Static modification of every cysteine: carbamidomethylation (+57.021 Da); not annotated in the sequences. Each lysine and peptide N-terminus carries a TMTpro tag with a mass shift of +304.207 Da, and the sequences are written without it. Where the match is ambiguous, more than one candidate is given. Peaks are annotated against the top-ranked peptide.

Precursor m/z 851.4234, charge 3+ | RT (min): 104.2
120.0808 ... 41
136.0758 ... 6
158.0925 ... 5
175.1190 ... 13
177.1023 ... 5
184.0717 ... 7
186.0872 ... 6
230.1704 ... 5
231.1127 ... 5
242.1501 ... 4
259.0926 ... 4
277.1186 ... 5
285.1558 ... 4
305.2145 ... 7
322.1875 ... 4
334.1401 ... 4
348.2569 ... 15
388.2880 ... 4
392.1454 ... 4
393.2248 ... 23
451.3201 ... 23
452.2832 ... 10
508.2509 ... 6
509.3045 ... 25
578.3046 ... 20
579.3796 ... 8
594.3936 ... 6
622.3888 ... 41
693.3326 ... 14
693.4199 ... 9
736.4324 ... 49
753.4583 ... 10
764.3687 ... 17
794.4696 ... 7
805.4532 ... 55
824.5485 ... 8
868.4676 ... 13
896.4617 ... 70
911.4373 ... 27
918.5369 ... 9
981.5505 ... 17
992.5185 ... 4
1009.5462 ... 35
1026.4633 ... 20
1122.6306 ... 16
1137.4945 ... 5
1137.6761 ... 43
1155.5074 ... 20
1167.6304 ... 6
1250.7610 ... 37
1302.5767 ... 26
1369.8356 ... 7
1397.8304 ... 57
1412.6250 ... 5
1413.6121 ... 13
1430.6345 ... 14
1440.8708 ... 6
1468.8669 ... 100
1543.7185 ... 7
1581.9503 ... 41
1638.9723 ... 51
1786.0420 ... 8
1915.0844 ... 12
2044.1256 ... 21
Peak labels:
| m/z | ion |
|---|---|
| 175.12 | y_1 +R |
| 322.19 | y_2 +F |
| 393.22 | y_3 +A |
| 578.30 | y_5 +AN |
| 693.33 | y_6 +N[Deamidated] |
| 764.37 | y_7 +A |
| 911.44 | y_8 +F |
| 1026.46 | y_9 +D |
| 1155.51 | y_10 +E |
| 1302.58 | y_11 +F |
| 1430.63 | y_12 +Q |
| 1543.72 | y_13 +I |
| 452.28 | b_1 +F |
| 509.30 | b_2 +G |
| 622.39 | b_3 +I |
| 736.43 | b_4 +N |
| 896.46 | b_5 +C |
| 1009.55 | b_6 +L |
| 1122.63 | b_7 +I |
| 158.09 | y_1-NH3 |
| 1137.49 | y_10-H2O |
| 1412.63 | y_12-H2O |
| 1413.61 | y_12-NH3 |
| 992.52 | b_6-NH3 |
| 594.39 | a_3 |
| 868.47 | a_5 |
| 981.55 | a_6 |
| 186.09 | int AN |
| 242.15 | int IQ |
| 277.12 | int FE |
| 285.16 | int GIN |
| 334.14 | int DFA |
| 392.15 | int FED |
| 120.08 | imm(F) |
| 305.21 | whole tag |
Sequence: FGINCLIQFEDFAN[Deamidated]ANAFR
Estimated probability: 0.70
Lower-ranked matches: FGINCLIQFEDFANAN[Deamidated]AFR, 0.30
Observed mass: 2551.248 Da

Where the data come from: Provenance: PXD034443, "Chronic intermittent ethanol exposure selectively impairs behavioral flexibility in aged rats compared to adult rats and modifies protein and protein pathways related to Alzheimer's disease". Sample source (organism): Rattus norvegicus. Experimental condition: material: hippocampus; time: young adult (8 weeks old at start); tmt mix: ethanol gavage and water gavage rats; fraction: 10. The digestion used trypsin. For these measurements the instrument was Q Exactive HF.